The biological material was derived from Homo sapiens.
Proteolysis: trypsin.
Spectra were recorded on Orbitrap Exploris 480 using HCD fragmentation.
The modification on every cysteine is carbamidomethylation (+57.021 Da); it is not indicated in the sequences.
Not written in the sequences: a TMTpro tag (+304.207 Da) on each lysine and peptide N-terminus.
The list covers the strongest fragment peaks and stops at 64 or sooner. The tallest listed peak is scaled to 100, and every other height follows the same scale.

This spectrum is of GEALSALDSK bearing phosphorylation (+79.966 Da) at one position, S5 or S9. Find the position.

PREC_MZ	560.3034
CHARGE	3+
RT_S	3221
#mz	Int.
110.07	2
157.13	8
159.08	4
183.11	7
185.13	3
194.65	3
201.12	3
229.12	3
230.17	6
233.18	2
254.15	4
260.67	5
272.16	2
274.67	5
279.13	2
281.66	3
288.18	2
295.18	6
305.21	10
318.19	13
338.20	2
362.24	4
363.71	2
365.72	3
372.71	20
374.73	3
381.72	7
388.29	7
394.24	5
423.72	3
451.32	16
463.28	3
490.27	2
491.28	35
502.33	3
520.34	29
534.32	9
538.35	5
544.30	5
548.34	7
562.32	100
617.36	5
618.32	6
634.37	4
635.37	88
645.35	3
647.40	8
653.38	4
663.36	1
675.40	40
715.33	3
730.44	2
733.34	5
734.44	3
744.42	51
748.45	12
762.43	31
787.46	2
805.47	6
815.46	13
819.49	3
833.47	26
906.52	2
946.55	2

Result: site S9, GEALSALDS(ph)K. Agreement with y2 at 618.32, b5 at 762.43 and b6 at 833.47 is found for S9 but not for S5.

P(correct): 0.99
Ion assignments:
- int AL-CO, 157.13
- int SA, 159.08
- int LS-H2O, 183.11
- int AL, 185.13
- int LS, 201.12
- int LD, 229.12
- int ALS-H2O, 254.15
- y2-H3PO4²⁺, 260.67
- int ALS, 272.16
- cleaved tag, 305.21
- y3-H3PO4²⁺, 318.19
- b1, 362.24
- y4-H3PO4²⁺, 374.73
- y4²⁺, 423.72
- y1, 451.32
- a2, 463.28
- b2, 491.28
- y2-H3PO4, 520.34
- a3, 534.32
- b3-H2O, 544.30
- b3, 562.32
- y2, 618.32
- y3-H3PO4, 635.37
- a4, 647.40
- b4, 675.40
- y3-H2O, 715.33
- y3, 733.34
- a5, 734.44
- b5-H2O, 744.42
- y4-H3PO4, 748.45
- b5, 762.43
- a6, 805.47
- b6-H2O, 815.46
- y5-H3PO4, 819.49
- b6, 833.47
- y6-H3PO4, 906.52
- b7, 946.55